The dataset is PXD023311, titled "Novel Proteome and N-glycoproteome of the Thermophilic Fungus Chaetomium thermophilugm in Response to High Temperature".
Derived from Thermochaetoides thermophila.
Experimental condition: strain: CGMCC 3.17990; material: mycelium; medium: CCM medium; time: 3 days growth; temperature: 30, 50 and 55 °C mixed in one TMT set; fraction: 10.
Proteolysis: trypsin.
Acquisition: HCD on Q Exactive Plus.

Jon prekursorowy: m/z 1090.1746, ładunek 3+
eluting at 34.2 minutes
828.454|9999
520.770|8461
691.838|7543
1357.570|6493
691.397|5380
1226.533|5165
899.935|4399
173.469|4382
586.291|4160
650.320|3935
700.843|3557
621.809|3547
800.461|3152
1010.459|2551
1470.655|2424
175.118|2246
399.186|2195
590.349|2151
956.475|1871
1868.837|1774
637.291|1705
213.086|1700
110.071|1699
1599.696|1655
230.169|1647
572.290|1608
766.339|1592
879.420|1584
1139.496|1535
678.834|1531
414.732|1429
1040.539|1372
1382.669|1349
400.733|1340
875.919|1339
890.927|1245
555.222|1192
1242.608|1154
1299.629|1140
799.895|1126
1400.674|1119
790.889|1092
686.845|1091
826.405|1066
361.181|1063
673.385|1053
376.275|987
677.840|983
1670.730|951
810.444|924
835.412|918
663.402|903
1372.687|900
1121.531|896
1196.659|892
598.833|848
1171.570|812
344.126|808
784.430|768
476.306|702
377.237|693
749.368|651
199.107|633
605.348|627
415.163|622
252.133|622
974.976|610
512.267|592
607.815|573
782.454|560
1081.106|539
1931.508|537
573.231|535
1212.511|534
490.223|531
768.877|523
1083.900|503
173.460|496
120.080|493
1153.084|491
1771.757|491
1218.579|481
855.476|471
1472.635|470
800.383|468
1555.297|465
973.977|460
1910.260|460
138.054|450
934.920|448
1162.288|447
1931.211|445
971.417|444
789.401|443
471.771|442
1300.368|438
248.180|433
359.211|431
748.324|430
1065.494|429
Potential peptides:
- (tmt)-FVNTHPDMAGTPTAEIMSEMLEFEADR | 0.99
Modifications: a TMT 6/10/11-plex tag on the N-terminus; Theoretical neutral mass: 3267.5089 Da; Precursor error: -2.1 ppm; Matched intensity: 79%; Bonds covered: 24 of 26; Protein match: V-type proton ATPase subunit (CTHT_0006530, G0RYF7)
Marked peaks: 110.071 = imm. H, 120.080 = imm. F, 175.118 = y1+, 199.107 = int TP, 213.086 = int PD, 230.169 = tag ion, 344.126 = int PDM, 361.181 = y3+, 377.237 = b1+, 399.186 = int PTAE, 414.732 = b5++, 415.163 = int PDMA, 476.306 = b2+, 490.223 = y4+, 512.267 = int PTAEI, 520.770 = b7++, 573.231 = int PDMAGT, 586.291 = b8++, 590.349 = b3+, 621.809 = b9++, 637.291 = y5+, 650.320 = b10++, 663.402 = a4+, 673.385 = b4-H2O+, 691.397 = b4+, 691.838 = b11-H2O++, 700.843 = b11++, 748.324 = y6-H2O+, 749.368 = b12++, 766.339 = y6+, 790.889 = b13-H2O++, 799.895 = b13++, 800.461 = a5+, 810.444 = b5-H2O+, 826.405 = b14-H2O++, 828.454 = b5+, 835.412 = b14++, 879.420 = y7+, 890.927 = b15-H2O++, 899.935 = b15++, 934.920 = y16++, 956.475 = b16++, 1010.459 = y8+, 1040.539 = b7+, 1139.496 = y9+, 1171.570 = b8+, 1212.511 = y22-NH3++, 1226.533 = y10+, 1242.608 = b9+, 1299.629 = b10+, 1357.570 = y11+, 1372.687 = a11+, 1382.669 = b11-H2O+, 1400.674 = b11+, 1470.655 = y12+, 1599.696 = y13+, 1670.730 = y14+, 1868.837 = y16+